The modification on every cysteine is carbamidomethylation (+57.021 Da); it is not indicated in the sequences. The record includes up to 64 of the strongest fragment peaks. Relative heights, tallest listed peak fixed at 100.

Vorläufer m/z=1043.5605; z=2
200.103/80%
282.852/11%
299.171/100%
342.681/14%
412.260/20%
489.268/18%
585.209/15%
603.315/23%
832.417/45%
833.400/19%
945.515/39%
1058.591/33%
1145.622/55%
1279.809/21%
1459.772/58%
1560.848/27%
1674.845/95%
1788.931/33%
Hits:
1. AQVINTNSLSLLTQNNLN[+0.9840]K [about even]
2. AQVINTNSLSLLTQNN[+0.9840]LNK [less likely]
Localization is not certain.
Identified fragments, assuming the first: b2 (200.10), b3 (299.17), b4 (412.26), y4 (489.27), y5 (603.32), y7 (832.42), y8 (945.52), y9 (1058.59), y10 (1145.62), y13 (1459.77), y14 (1560.85), y15 (1674.85)

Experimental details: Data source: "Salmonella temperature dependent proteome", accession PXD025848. Source organism: Salmonella enterica subsp. enterica serovar Typhimurium str. 14028S. Conditions of this sample: strain: 14028s (NCTC 12023); genotype: wild type; material: whole cell lysate; treatment: growth temperature 20 °C; medium: LB medium. Proteins were digested with trypsin. The mass spectrometer was Q Exactive.